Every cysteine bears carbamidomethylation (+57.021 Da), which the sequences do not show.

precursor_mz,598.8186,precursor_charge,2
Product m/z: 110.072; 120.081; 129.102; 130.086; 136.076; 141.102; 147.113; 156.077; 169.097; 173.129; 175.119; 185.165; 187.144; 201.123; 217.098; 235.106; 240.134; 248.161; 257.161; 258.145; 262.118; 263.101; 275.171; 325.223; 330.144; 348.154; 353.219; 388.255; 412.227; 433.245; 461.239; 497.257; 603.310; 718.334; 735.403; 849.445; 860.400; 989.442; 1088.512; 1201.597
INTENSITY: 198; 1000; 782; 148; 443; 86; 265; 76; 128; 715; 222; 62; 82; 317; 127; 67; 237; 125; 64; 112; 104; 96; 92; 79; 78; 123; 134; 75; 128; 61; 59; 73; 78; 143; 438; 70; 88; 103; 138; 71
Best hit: SLFNPSYIQK
ID confidence: very high, 99%
PTMs: none
Chemical formula: C56H85N13O16
Calculated mass: 1195.6237 Da
Precursor mass error: -0.9 ppm
Matched intensity: 65%
Bonds covered: 6 of 9
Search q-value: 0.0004
Observed mass: 1195.623 Da
Cleavage: one end was not made by the enzyme
Order not shown by the fragments: S1-L2, P5-Y7
Peaks accounted for:
147.113,y(1)
275.171,y(2)
388.255,y(3)
735.403,y(6)
849.445,y(7)
201.123,b(2)
129.102,y(1)-H2O
130.086,y(1)-NH3
257.161,y(2)-H2O
258.145,y(2)-NH3
173.129,a(2)
262.118,FN internal
330.144,PSY-H2O internal
348.154,PSY internal
461.239,PSYI internal
120.081,F immonium
136.076,Y immonium

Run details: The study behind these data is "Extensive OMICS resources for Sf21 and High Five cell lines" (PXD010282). The study covers Spodoptera frugiperda and Trichoplusia ni. Sample details: strain: Sf21; material: cells; extract: tryptic peptides, high pH reversed-phase prefractionated; method: MaxQuant Andromeda peak list, HCD FTMS. Digest: trypsin. Fragments with a clear isotope pattern were recalculated as singly charged ions.